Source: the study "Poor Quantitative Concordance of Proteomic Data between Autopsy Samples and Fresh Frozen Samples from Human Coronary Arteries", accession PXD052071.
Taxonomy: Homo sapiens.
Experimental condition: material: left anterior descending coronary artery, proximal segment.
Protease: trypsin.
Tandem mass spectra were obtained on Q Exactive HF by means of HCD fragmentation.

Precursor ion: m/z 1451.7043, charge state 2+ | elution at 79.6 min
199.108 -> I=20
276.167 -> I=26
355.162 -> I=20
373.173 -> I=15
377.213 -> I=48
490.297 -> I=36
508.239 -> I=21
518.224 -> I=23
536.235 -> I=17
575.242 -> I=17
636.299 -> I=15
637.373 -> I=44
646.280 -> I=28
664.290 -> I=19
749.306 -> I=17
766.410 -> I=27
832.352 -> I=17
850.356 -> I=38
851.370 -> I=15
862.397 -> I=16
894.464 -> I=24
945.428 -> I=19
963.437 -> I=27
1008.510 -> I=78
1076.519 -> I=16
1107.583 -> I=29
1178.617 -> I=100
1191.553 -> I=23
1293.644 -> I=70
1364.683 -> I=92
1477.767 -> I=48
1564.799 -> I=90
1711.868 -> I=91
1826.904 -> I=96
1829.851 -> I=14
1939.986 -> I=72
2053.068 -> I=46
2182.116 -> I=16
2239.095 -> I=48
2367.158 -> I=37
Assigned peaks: 199.108 is b2 | 276.167 is y2 | 355.162 is b4-H2O | 373.173 is b4 | 377.213 is y3 | 490.297 is y4 | 508.239 is a5 | 518.224 is b5-H2O | 536.235 is b5 | 575.242 is b6-H2O | 636.299 is a7 | 637.373 is y5 | 646.280 is b7-H2O | 664.290 is b7 | 766.410 is y6 | 832.352 is b9-H2O | 850.356 is b9 | 894.464 is y7 | 945.428 is b10-H2O | 963.437 is b10 | 1008.510 is y8 | 1076.519 is b11 | 1107.583 is y9 | 1178.617 is y10 | 1191.553 is b12 | 1293.644 is y11 | 1364.683 is y12 | 1477.767 is y13 | 1564.799 is y14 | 1711.868 is y15 | 1826.904 is y16 | 1939.986 is y17 | 2053.068 is y18 | 2182.116 is y19 | 2239.095 is y20 | 2367.158 is y22
First choice: TPSSYGAGELLDFSLADAVNQEFLTTR
Chance of being right: 99%
Modified residues: none; Elemental formula: C128H196N32O45; Calculated monoisotopic mass: 2901.4032 Da; Cleavages seen: 22 of 26; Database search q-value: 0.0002; Source protein: Desmin (DES, P17661); Species: Homo sapiens